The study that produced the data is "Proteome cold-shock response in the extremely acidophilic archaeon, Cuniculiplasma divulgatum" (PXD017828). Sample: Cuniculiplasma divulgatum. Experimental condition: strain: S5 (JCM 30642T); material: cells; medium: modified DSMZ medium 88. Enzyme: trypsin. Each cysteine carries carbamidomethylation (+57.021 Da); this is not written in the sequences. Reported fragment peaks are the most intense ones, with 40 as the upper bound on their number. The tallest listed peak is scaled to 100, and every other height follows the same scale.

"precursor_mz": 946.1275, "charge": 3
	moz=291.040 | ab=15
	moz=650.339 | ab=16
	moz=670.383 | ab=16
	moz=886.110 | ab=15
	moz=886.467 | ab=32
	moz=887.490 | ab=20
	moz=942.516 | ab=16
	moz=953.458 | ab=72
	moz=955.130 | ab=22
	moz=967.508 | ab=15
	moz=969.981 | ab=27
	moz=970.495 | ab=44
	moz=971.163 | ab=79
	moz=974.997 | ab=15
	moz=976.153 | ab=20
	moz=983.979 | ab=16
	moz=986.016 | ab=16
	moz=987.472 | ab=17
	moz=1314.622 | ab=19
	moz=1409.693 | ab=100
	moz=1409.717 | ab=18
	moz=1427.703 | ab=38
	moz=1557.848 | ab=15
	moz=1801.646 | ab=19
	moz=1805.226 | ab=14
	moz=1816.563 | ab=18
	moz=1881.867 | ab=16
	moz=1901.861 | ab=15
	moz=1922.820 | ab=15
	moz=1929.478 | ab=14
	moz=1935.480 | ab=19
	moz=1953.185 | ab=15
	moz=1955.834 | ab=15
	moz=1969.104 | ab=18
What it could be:
  IDGQILEEASEEIPEGLESFTSSISR (prob. 60%)
Peak annotations:
650.339  y6
969.981  y18(2+)
1314.622  b12
1409.693  y13
1427.703  b13